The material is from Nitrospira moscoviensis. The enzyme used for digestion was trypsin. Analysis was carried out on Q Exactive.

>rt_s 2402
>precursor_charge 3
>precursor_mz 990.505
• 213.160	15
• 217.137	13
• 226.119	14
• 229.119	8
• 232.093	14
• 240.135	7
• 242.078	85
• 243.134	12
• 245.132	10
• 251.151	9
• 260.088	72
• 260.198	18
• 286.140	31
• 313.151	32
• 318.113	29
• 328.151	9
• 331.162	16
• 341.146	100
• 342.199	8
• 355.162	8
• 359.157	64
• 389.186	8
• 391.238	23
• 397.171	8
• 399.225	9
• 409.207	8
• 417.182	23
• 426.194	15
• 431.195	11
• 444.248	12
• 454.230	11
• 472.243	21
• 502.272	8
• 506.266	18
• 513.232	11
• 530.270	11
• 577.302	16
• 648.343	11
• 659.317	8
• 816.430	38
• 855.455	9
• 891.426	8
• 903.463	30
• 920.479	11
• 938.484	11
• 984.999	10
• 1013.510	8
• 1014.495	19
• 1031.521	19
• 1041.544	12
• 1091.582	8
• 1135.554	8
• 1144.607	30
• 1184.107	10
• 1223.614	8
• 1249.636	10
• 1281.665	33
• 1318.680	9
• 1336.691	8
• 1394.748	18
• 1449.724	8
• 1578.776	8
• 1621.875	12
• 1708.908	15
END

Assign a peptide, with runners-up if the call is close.
#1 DGSVIMGEVIEMSGGLLHIQSPAAADMIK, near certain

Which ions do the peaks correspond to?
213.160 = VI internal, 217.137 = IM-CO internal, 229.119 = EV internal, 232.093 = a_3, 240.135 = PAA internal, 242.078 = b_3-H2O, 243.134 = IE internal, 245.132 = IM internal, 251.151 = LH internal, 260.088 = b_3, 260.198 = y_2, 286.140 = GEV internal, 313.151 = QSP internal, 318.113 = MGE internal, 331.162 = a_4, 341.146 = b_4-H2O, 359.157 = b_4, 391.238 = y_3, 399.225 = GEVI internal, 417.182 = MGEV internal, 431.195 = IMGE internal, 444.248 = a_5, 454.230 = b_5-H2O, 472.243 = b_5, 506.266 = y_4, 577.302 = y_5, 648.343 = y_6, 816.430 = y_8, 903.463 = y_9, 920.479 = y_18++, 984.999 = y_19++, 1013.510 = y_10-H2O, 1014.495 = y_10-NH3, 1031.521 = y_10, 1041.544 = y_20++, 1144.607 = y_11, 1184.107 = y_23++, 1223.614 = b_25-H2O++, 1249.636 = y_24++, 1281.665 = y_12, 1394.748 = y_13, 1621.875 = y_16, 1708.908 = y_17

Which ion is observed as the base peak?
The ion b_4-H2O accounts for m/z 341.146: the first 4 residues (DGSV), charge 1+ after loss of water.

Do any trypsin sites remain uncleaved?
It has none.

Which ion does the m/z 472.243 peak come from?
At m/z 472.243 the ion is b_5, which denotes the first 5 residues (DGSVI), charge 1+.